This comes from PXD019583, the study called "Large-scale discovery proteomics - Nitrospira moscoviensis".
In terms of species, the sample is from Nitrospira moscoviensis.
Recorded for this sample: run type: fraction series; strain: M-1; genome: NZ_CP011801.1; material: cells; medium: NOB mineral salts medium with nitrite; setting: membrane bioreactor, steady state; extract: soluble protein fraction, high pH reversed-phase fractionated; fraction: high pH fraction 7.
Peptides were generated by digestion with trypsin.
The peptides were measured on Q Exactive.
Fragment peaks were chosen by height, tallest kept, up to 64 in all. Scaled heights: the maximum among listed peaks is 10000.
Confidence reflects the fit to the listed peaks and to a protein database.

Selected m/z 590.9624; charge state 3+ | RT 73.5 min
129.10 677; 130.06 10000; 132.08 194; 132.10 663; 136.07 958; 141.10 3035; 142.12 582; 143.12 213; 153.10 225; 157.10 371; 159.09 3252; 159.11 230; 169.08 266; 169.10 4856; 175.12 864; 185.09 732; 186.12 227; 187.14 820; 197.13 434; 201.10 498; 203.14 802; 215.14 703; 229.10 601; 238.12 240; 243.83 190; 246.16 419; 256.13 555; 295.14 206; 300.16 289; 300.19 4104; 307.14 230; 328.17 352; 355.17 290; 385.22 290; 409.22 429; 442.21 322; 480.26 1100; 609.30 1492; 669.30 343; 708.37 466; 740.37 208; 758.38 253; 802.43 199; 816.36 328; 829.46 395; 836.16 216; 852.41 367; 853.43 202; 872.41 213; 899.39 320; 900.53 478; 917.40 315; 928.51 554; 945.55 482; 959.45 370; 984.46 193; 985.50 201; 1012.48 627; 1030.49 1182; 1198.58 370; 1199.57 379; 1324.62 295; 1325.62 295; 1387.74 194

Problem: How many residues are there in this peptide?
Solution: The peptide is 17 residues long.

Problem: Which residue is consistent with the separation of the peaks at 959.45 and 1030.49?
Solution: The peaks are 71.04 apart, matching alanine (A) with residue mass 71.04.

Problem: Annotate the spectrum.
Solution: y1+ (132.10); imm W (159.09); a2+ (187.14); b2-H2O+ (197.13); y2+ (203.14); b2+ (215.14); internal SAP-H2O (238.12); internal SAP (256.13); y3+ (300.19); internal PAW (355.17); internal PAWS (442.21); b7-H2O+ (740.37); b7+ (758.38); b8+ (872.41); b9+ (959.45); b10-H2O+ (1012.48); b10+ (1030.49); b12+ (1198.58)

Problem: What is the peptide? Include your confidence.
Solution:
- ITFTGTHNSAPAWSPAL (very high)
Probably mixed in: LDRLPSFVKPMVQGSVEAYAR, charge 4, m/z 591.57; its peaks: y1+ (175.12); y2+ (246.16); b3+ (385.22); y3+ (409.22); y4+ (480.26); y5+ (609.30); y6+ (708.37); b8+ (928.51)